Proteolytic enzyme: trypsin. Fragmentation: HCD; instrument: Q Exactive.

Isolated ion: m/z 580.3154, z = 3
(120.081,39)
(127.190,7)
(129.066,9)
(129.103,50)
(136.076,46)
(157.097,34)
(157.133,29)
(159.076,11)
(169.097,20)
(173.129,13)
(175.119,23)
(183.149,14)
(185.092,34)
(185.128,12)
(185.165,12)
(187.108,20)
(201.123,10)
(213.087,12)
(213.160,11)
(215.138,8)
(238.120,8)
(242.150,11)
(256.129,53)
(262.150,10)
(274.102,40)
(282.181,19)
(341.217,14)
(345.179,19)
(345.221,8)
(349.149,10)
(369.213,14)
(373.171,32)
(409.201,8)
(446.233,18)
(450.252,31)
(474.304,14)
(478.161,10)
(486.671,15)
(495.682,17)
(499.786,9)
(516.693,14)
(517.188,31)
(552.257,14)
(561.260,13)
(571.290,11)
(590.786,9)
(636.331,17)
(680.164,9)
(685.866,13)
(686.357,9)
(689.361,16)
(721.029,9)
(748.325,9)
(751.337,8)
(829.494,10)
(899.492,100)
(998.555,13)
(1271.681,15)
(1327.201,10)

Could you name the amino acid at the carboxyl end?
That is arginine (R).

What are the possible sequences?
1) SPAIVSADVPLKDAAER	0.99

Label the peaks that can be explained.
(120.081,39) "unknown"
(127.190,7) "unknown"
(129.066,9) "unknown"
(129.103,50) "unknown"
(136.076,46) "unknown"
(157.097,34) "a2"
(157.133,29) "unknown"
(159.076,11) "unknown"
(169.097,20) "unknown"
(173.129,13) "unknown"
(175.119,23) "y1"
(183.149,14) "unknown"
(185.092,34) "b2"
(185.128,12) "unknown"
(185.165,12) "unknown"
(187.108,20) "unknown"
(201.123,10) "unknown"
(213.087,12) "unknown"
(213.160,11) "unknown"
(215.138,8) "unknown"
(238.120,8) "b3-H2O"
(242.150,11) "unknown"
(256.129,53) "b3"
(262.150,10) "unknown"
(274.102,40) "internal-SAD"
(282.181,19) "internal-PAI"
(341.217,14) "a4"
(345.179,19) "y6^2+"
(345.221,8) "unknown"
(349.149,10) "unknown"
(369.213,14) "b4"
(373.171,32) "internal-VSAD"
(409.201,8) "unknown"
(446.233,18) "y4"
(450.252,31) "y8^2+"
(474.304,14) "unknown"
(478.161,10) "unknown"
(486.671,15) "unknown"
(495.682,17) "unknown"
(499.786,9) "y9^2+"
(516.693,14) "unknown"
(517.188,31) "unknown"
(552.257,14) "unknown"
(561.260,13) "y5"
(571.290,11) "unknown"
(590.786,9) "unknown"
(636.331,17) "y12^2+"
(680.164,9) "unknown"
(685.866,13) "y13^2+"
(686.357,9) "unknown"
(689.361,16) "y6"
(721.029,9) "unknown"
(748.325,9) "unknown"
(751.337,8) "unknown"
(829.494,10) "unknown"
(899.492,100) "y8"
(998.555,13) "y9"
(1271.681,15) "y12"
(1327.201,10) "unknown"